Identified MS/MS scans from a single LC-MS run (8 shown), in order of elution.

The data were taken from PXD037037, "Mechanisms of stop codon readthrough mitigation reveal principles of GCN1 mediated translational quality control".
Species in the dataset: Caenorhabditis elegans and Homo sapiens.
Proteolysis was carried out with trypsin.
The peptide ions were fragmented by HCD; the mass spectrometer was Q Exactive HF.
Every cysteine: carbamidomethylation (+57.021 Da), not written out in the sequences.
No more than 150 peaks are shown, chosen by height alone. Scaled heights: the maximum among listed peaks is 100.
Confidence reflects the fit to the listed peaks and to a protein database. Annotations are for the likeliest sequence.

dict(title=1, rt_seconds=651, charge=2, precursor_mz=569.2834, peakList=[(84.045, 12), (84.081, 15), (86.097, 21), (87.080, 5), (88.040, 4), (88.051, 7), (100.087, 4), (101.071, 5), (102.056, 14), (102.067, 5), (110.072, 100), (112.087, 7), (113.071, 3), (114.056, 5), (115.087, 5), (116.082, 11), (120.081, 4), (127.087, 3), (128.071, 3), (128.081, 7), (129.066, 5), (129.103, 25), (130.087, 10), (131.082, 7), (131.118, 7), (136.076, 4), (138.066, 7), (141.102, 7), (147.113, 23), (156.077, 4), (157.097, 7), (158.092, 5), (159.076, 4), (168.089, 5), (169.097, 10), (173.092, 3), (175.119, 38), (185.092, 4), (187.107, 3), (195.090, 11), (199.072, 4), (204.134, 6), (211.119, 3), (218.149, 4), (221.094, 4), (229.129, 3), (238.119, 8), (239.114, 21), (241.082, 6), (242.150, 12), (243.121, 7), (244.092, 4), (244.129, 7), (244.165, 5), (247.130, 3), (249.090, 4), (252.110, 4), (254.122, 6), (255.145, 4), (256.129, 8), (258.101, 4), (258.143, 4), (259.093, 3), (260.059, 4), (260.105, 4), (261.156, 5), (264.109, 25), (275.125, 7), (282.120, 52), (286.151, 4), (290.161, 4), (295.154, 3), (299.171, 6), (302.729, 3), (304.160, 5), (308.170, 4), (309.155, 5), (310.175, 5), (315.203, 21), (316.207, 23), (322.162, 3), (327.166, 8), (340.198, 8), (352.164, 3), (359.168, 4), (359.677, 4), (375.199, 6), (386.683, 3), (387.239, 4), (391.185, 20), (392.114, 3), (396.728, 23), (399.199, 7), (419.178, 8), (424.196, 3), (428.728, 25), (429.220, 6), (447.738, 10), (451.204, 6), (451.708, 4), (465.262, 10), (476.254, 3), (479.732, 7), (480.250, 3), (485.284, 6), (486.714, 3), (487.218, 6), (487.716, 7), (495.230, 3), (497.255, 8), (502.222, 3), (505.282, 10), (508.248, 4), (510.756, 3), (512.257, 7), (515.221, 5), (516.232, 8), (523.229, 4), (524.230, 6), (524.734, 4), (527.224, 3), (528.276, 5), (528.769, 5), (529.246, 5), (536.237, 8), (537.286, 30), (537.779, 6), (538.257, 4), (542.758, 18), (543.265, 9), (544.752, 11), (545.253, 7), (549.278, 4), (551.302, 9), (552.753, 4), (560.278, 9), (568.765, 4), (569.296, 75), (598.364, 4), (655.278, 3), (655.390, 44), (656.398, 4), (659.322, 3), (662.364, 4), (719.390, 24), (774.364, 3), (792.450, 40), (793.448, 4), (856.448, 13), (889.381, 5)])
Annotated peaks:
175.119  y1 +R
549.278  y4 +QM(ox)V
662.364  y5 +I
719.390  y6 +G
856.448  y7 +H
428.728  y7²⁺
497.255  y8²⁺ +H
282.120  b3 +SGH
419.178  b4 +H
158.092  y1-NH3
485.284  y4-CH4SO
655.390  y6-CH4SO
792.450  y7-CH4SO
396.728  y7-CH4SO²⁺
264.109  b3-H2O
254.122  a3
391.185  a4
537.286  p-CH4SO²⁺
560.278  p-H2O²⁺
299.171  int(GIQ)
308.170  int(HGI)
84.045  immonium Q-NH3
86.097  immonium L/I
101.071  immonium Q
110.072  immonium H
112.087  immonium R-NH3
656.398  y6-CH4SO isotope
793.448  y7-CH4SO isotope
Matches:
* SGHHGIQM(ox)VR (confidence 90%)
PTMs: oxidation on M8

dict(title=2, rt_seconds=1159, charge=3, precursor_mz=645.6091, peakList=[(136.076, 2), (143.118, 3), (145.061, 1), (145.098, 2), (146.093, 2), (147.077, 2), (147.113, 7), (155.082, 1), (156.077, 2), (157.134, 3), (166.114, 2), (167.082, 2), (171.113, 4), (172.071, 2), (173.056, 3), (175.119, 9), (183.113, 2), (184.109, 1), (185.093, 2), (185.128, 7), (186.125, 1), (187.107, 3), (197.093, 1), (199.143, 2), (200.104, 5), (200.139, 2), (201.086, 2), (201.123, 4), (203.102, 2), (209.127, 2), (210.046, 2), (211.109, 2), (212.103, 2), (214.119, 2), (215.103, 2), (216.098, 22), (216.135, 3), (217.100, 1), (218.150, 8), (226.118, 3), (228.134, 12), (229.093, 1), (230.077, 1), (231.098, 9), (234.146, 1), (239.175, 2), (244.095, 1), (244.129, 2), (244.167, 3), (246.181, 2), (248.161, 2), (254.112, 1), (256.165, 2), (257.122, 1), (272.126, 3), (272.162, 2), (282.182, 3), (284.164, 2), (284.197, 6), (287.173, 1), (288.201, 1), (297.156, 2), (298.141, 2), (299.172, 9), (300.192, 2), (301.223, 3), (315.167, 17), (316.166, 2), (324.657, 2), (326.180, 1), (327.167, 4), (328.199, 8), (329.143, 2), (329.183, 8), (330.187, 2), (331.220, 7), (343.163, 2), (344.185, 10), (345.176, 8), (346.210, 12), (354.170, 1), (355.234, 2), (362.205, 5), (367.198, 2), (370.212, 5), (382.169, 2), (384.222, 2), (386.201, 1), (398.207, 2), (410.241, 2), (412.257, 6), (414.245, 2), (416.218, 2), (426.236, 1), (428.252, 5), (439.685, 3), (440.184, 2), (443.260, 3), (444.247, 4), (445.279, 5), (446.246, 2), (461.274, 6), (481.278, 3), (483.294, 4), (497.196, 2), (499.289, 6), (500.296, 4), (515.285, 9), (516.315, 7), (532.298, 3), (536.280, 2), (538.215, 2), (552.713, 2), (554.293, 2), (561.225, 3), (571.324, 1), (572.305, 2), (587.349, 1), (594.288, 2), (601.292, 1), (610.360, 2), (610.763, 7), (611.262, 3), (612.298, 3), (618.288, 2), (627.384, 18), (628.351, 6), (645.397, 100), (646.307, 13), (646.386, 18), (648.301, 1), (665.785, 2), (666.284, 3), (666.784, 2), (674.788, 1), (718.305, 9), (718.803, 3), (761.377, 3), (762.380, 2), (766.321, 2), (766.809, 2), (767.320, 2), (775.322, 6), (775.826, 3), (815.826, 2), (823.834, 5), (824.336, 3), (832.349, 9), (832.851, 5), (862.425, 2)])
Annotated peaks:
175.119  y1 +R
331.220  y2 +R
166.114  y2²⁺
446.246  y3 +D
648.301  y5 +SD
324.657  y5²⁺
382.169  y6²⁺ +D
439.685  y7²⁺ +D
497.196  y8²⁺ +D
561.225  y9²⁺ +Q
610.763  y10²⁺ +V
674.788  y11²⁺ +Q
718.305  y12²⁺ +S
775.322  y13²⁺ +N
832.349  y14²⁺ +N
173.056  b2 +GD
272.126  b3 +V
552.713  y9-NH3²⁺
665.785  y11-H2O²⁺
666.284  y11-NH3²⁺
766.321  y13-H2O²⁺
766.809  y13-NH3²⁺
823.834  y14-NH3²⁺
254.112  b3-H2O
145.061  a2
244.129  a3
440.184  y7²⁺ isotope
611.262  y10²⁺ isotope
666.784  y11-NH3²⁺ isotope
718.803  y12²⁺ isotope
775.826  y13²⁺ isotope
824.336  y14-NH3²⁺ isotope
832.851  y14²⁺ isotope
Matches:
* GDVNNSQVQDDDSDDRR (confidence 99%)
PTMs: none

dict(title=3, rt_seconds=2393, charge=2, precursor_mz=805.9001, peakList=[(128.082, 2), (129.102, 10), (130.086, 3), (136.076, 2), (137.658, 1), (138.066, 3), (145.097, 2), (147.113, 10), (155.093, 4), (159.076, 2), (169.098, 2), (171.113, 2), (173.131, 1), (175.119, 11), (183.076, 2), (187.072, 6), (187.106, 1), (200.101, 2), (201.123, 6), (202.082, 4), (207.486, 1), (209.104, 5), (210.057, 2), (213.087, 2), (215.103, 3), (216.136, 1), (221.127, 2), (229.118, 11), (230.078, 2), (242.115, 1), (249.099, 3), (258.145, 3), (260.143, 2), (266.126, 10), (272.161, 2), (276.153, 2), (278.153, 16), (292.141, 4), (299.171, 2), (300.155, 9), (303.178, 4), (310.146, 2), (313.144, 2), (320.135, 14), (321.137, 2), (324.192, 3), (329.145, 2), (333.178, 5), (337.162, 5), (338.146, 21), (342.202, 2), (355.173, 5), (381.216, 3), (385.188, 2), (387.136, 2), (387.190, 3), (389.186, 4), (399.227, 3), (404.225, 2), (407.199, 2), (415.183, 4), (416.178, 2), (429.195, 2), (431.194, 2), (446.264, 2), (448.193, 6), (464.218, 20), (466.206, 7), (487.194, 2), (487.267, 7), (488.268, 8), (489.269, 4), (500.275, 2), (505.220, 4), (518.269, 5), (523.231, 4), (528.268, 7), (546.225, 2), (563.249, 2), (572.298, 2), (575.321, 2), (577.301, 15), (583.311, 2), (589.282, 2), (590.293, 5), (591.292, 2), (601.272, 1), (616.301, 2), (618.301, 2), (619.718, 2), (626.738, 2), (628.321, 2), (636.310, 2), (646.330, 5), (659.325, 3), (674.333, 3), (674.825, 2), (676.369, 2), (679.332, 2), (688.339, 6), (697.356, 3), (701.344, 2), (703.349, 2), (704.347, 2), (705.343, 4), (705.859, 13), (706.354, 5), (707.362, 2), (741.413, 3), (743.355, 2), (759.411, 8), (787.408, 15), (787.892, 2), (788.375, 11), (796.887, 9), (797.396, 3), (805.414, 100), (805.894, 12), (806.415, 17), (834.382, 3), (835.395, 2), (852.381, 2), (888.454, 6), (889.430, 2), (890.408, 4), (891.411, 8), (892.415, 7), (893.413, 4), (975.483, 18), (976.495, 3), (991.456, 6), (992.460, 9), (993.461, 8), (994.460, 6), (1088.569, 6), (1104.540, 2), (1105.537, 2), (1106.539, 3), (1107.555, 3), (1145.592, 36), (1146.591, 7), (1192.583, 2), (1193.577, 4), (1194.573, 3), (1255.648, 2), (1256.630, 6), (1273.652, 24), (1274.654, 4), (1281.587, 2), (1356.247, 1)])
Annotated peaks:
175.119  y1 +R
303.178  y2 +Q
404.225  y3 +T
518.269  y4 +N
646.330  y5 +Q
759.411  y6 +I
888.454  y7 +E
975.483  y8 +S
1088.569  y9 +L
1145.592  y10 +G
1273.652  y11 +Q
705.859  y12²⁺ +H
338.146  b3 +EAH
466.206  b4 +Q
523.231  b5 +G
636.310  b6 +L
852.381  b8 +SE
628.321  y5-H2O
1255.648  y11-H2O
1256.630  y11-NH3
183.076  b2-H2O
320.135  b3-H2O
448.193  b4-H2O
505.220  b5-H2O
618.301  b6-H2O
834.382  b8-H2O
796.887  p-H2O²⁺
805.894  p²⁺
171.113  int(GL)
201.123  int(LS)
209.104  int(AH)
258.145  int(GLS)
266.126  int(HQ)
299.171  int(QGL)
337.162  int(AHQ)
387.190  int(GLSE)
321.137  b3-H2O isotope
976.495  y8 isotope
1146.591  y10 isotope
1274.654  y11 isotope
Matches:
* EAHQGLSEIQNTQR (confidence 99%)
PTMs: none

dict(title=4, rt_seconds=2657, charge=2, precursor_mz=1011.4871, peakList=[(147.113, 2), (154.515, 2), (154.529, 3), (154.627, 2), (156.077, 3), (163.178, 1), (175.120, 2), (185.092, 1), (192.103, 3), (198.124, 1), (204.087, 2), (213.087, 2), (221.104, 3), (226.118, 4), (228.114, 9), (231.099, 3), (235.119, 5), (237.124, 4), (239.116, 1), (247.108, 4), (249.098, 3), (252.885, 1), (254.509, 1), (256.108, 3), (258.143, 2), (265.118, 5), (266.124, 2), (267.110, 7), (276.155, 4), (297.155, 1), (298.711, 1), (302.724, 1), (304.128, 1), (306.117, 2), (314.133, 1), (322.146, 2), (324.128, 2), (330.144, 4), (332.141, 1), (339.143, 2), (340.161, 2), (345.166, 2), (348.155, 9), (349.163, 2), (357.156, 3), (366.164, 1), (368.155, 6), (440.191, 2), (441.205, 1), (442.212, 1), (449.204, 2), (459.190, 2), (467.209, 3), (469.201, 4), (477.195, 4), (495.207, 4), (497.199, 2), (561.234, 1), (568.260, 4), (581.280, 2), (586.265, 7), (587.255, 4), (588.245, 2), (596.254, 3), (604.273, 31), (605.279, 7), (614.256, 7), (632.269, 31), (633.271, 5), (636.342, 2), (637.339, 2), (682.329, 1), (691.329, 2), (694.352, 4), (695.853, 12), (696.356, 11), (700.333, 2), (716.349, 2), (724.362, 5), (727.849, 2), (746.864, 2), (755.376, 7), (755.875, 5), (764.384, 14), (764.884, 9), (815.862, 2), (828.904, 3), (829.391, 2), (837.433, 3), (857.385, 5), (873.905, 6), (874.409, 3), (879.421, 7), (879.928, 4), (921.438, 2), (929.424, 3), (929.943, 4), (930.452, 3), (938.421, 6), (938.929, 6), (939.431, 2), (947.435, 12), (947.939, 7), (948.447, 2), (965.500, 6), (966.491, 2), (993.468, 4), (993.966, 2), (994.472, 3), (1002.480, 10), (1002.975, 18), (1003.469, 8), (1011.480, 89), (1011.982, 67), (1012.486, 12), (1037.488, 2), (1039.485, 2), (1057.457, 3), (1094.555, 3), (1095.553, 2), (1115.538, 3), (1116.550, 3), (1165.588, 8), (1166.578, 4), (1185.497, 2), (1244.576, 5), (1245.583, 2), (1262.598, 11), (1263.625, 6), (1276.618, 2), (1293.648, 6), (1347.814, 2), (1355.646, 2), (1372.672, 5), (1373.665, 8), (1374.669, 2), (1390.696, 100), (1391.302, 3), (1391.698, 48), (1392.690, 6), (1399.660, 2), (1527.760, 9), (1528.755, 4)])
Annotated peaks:
147.113  y1 +K
276.155  y2 +E
568.260  y4 +YE
724.362  y5 +R
837.433  y6 +I
965.500  y7 +Q
1094.555  y8 +E
1165.588  y9 +A
1293.648  y10 +Q
1390.696  y11 +P
695.853  y11²⁺
1527.760  y12 +H
764.384  y12²⁺
828.904  y13²⁺ +E
879.421  y14²⁺ +T
929.943  y15²⁺ +T
265.118  b2 +YT
366.164  b3 +T
495.207  b4 +E
632.269  b5 +H
857.385  b7 +PQ
1057.457  b9 +AE
1185.497  b10 +Q
727.849  b12²⁺ +IR
873.905  b14²⁺ +YE
938.421  b15²⁺ +E
258.143  y2-H2O
1276.618  y10-NH3
1372.672  y11-H2O
1373.665  y11-NH3
755.376  y12-H2O²⁺
921.438  y15-NH3²⁺
247.108  b2-H2O
348.155  b3-H2O
477.195  b4-H2O
614.256  b5-H2O
929.424  b15-H2O²⁺
237.124  a2
604.273  a5
1002.480  p-H2O²⁺
1002.975  p-NH3²⁺
1011.480  p²⁺
198.124  int(PQ-CO)
213.087  int(TE-H2O)
226.118  int(PQ)
231.099  int(TE)
235.119  int(HP)
239.116  int(EH-CO)
249.098  int(EH-H2O)
267.110  int(EH)
297.155  int(PQA)
368.155  int(TEH)
469.201  int(TTEH)
605.279  a5 isotope
633.271  b5 isotope
696.356  y11²⁺ isotope
755.875  y12-H2O²⁺ isotope
764.884  y12²⁺ isotope
874.409  b14²⁺ isotope
879.928  y14²⁺ isotope
930.452  y15²⁺ isotope
938.929  b15²⁺ isotope
939.431  b15²⁺ 2nd isotope
1003.469  p-NH3²⁺ isotope
1011.982  p²⁺ isotope
1012.486  p²⁺ 2nd isotope
1095.553  y8 isotope
1374.669  y11-NH3 isotope
1391.698  y11 isotope
1392.690  y11 2nd isotope
1528.755  y12 isotope
Matches:
* YTTEHPQAEQIRYEEK (confidence 99%)
PTMs: none

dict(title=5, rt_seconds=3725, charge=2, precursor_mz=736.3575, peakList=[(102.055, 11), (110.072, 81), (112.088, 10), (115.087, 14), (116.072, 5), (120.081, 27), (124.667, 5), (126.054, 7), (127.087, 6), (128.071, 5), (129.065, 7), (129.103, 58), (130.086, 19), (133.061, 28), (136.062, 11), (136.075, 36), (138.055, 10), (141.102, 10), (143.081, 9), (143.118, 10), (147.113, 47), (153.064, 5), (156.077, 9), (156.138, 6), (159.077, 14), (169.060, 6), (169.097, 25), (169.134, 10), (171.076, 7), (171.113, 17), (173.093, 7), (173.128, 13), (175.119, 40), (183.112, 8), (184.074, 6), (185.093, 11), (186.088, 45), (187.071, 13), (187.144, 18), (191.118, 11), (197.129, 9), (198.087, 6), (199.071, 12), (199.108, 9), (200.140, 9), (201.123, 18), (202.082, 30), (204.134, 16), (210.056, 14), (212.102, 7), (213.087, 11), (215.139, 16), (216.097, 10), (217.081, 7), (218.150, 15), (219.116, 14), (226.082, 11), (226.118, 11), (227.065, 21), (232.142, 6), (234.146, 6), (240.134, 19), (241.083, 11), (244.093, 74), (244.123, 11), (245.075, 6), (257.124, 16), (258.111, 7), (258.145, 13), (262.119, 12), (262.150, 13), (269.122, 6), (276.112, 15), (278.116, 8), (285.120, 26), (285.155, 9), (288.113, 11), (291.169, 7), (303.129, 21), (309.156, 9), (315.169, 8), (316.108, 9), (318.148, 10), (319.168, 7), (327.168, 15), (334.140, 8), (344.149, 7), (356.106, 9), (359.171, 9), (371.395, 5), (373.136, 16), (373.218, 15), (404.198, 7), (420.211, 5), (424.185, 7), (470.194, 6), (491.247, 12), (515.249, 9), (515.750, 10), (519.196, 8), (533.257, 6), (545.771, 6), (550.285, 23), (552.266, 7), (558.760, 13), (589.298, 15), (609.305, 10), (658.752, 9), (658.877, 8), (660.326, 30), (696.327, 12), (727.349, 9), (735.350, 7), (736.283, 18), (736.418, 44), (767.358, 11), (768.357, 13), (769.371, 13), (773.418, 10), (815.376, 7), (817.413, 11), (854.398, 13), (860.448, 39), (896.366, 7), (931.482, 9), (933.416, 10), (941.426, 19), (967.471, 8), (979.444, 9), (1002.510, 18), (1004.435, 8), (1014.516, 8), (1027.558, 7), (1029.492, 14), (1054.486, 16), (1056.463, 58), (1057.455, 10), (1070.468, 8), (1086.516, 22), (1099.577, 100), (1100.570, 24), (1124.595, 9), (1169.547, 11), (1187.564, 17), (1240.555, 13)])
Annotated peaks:
175.119  y1 +R
373.218  y3 +PT
589.298  y5 +SE
660.326  y6 +A
773.418  y7 +L
860.448  y8 +S
931.482  y9 +A
1002.510  y10 +A
1099.577  y11 +P
550.285  y11²⁺
244.093  b2 +DQ
373.136  b3 +E
470.194  b4 +P
226.082  b2-H2O
227.065  b2-NH3
356.106  b3-NH3
216.097  a2
727.349  p-H2O²⁺
240.134  int(PAA)
327.168  int(PAAS)
102.055  immonium E
112.088  immonium R-NH3
Matches:
* DQEPAASLASEPTR (confidence 99%)
PTMs: none
Likely also present: SNTIDSSASFAESR/2 at m/z 736.34, with b2 202.082, y2 262.150, b3 303.129, y6 696.327, y8 854.398, y10 1056.463, y11 1169.547

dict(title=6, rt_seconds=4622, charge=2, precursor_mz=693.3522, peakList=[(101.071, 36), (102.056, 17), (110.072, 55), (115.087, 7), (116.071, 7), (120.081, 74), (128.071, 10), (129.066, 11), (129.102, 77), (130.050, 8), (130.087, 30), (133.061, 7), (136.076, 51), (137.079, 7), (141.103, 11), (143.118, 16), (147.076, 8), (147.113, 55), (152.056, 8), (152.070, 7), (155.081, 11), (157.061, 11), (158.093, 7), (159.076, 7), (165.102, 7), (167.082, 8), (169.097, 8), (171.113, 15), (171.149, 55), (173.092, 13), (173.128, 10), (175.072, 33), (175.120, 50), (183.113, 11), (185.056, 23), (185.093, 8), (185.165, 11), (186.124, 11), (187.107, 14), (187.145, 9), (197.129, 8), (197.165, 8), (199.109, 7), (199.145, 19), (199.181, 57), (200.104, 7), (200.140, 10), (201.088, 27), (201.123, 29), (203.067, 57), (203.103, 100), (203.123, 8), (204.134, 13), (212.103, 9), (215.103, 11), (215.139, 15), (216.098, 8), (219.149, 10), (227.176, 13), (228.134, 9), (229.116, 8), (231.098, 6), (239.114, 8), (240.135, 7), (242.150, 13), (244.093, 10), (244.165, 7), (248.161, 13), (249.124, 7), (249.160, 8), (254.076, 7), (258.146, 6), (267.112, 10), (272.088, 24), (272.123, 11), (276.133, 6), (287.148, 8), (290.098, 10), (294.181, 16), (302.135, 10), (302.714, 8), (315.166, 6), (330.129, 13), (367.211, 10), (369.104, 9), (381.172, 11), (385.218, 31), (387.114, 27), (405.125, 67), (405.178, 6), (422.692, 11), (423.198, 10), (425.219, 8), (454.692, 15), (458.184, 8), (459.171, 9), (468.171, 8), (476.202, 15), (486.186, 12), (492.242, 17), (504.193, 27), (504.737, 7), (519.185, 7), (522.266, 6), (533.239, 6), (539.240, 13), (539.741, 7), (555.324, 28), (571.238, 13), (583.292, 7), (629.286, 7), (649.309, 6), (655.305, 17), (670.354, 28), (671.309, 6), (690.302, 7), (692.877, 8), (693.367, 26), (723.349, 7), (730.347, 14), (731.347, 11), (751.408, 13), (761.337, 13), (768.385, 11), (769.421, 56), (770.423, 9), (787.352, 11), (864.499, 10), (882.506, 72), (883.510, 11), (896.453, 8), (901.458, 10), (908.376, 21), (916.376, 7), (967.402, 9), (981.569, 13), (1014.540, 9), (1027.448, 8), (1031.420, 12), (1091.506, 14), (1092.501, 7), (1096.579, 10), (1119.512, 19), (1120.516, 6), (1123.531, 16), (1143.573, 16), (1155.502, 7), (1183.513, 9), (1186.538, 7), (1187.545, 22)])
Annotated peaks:
147.113  y1 +K
248.161  y2 +T
385.218  y3 +H
555.324  y5 +GL
670.354  y6 +D
769.421  y7 +V
882.506  y8 +I
981.569  y9 +V
203.067  b2 +DS
290.098  b3 +S
405.125  b4 +D
504.193  b5 +V
129.102  y1-H2O
130.087  y1-NH3
367.211  y3-H2O
751.408  y7-H2O
864.499  y8-H2O
185.056  b2-H2O
272.088  b3-H2O
387.114  b4-H2O
486.186  b5-H2O
175.072  a2
476.202  a5
272.123  int(VDG)
302.135  int(SDV)
423.198  int(DGLH)
110.072  immonium H
770.423  y7 isotope
883.510  y8 isotope
Matches:
* DSSDVIVDGLHTK (confidence 99%)
PTMs: none

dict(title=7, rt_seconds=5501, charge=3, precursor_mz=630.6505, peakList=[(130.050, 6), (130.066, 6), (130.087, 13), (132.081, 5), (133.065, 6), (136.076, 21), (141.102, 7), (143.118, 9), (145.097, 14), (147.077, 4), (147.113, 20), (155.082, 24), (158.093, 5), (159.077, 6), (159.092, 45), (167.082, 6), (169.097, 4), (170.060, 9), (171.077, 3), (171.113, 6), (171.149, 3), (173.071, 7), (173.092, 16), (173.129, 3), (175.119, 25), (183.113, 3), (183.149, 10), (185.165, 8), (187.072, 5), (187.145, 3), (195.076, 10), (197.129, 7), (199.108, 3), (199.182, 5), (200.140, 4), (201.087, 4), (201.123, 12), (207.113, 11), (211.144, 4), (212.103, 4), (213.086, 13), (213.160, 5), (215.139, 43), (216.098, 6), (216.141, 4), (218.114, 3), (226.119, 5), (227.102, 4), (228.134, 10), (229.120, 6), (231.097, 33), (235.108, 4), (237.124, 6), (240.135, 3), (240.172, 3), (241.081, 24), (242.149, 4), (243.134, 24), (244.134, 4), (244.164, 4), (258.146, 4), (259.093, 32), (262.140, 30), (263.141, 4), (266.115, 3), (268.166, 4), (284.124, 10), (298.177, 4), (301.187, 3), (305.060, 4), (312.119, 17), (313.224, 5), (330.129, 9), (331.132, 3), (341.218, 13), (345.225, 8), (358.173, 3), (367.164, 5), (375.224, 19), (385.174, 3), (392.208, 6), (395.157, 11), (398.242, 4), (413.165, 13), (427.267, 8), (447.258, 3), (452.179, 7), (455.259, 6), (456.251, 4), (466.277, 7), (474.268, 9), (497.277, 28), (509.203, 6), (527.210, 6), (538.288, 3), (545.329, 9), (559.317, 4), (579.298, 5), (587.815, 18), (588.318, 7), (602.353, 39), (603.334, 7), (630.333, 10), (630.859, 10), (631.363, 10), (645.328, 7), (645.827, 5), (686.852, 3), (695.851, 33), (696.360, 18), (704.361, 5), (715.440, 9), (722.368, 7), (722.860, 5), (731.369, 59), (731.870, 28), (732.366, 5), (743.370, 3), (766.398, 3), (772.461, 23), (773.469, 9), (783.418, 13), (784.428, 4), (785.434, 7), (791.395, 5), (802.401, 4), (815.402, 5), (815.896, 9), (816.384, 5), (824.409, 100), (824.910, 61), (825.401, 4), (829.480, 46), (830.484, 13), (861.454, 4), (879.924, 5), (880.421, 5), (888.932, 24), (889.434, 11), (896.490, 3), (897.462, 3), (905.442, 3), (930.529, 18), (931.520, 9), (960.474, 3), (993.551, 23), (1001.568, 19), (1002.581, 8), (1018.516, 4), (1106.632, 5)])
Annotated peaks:
175.119  y1 +R
345.225  y3 +VA
474.268  y4 +E
704.361  y6 +TE
791.395  y7 +S
905.442  y8 +N
1018.516  y9 +L
587.815  y10²⁺ +R
645.328  y11²⁺ +D
695.851  y12²⁺ +T
731.369  y13²⁺ +A
824.409  y14²⁺ +W
888.932  y15²⁺ +E
243.134  b2 +LE
158.093  y1-NH3
579.298  y10-NH3²⁺
686.852  y12-H2O²⁺
722.368  y13-H2O²⁺
722.860  y13-NH3²⁺
815.402  y14-H2O²⁺
815.896  y14-NH3²⁺
879.924  y15-H2O²⁺
215.139  a2
159.092  immonium W
216.141  a2 isotope
588.318  y10²⁺ isotope
645.827  y11²⁺ isotope
731.870  y13²⁺ isotope
732.366  y13²⁺ 2nd isotope
824.910  y14²⁺ isotope
880.421  y15-H2O²⁺ isotope
889.434  y15²⁺ isotope
Matches:
* LEWATDRLNSTEEVAR (confidence 99%)
PTMs: none

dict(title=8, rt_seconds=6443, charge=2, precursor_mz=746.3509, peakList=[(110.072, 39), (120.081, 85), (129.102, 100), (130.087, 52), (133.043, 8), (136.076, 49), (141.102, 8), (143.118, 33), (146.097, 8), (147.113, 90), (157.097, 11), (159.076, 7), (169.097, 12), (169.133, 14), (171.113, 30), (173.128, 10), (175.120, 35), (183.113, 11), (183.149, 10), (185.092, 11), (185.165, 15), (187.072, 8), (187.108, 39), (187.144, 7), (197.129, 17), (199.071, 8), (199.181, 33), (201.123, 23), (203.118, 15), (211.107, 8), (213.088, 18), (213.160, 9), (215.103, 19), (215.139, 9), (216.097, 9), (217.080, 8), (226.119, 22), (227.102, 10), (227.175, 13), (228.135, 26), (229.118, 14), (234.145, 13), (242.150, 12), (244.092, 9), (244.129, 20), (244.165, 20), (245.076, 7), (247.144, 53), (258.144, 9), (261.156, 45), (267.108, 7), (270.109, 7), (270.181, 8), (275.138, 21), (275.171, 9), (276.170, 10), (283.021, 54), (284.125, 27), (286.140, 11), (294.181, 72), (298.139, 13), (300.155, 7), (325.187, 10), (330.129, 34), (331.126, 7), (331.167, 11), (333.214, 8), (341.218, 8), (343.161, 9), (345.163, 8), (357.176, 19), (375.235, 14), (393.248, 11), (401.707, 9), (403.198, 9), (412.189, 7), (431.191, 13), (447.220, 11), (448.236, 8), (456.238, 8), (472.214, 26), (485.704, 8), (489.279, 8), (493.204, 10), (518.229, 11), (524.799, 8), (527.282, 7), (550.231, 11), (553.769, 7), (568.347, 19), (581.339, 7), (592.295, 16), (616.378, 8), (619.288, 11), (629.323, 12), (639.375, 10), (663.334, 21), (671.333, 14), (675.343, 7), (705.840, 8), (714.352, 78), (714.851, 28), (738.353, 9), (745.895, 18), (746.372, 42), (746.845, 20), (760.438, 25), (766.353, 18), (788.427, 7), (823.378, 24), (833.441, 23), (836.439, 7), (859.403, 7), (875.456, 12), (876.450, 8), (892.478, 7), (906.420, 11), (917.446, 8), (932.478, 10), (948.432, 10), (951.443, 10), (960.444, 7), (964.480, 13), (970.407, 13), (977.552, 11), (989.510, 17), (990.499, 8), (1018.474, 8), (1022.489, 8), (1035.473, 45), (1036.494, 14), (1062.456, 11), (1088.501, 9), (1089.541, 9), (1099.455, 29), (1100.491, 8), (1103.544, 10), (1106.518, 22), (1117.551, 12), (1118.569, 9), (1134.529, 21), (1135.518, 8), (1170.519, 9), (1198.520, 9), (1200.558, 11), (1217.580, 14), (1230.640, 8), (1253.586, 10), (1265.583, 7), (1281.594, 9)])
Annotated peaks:
147.113  y1 +K
294.181  y2 +F
393.248  y3 +V
1135.518  y9
472.214  b4
619.288  b5 +F
766.353  b6 +F
823.378  b7 +G
412.189  b7²⁺
970.407  b8 +M(ox)
485.704  b8²⁺
1099.455  b9 +E
550.231  b9²⁺
1198.520  b10 +V
129.102  y1-H2O
130.087  y1-NH3
276.170  y2-H2O
1134.529  b10-CH4SO
1281.594  b11-CH4SO
738.353  a6
1170.519  a10
714.352  p-CH4SO²⁺
120.081  immonium F
714.851  p-CH4SO²⁺ isotope
Matches:
* READFFGM(ox)EVFK (confidence 99%)
PTMs: oxidation on M8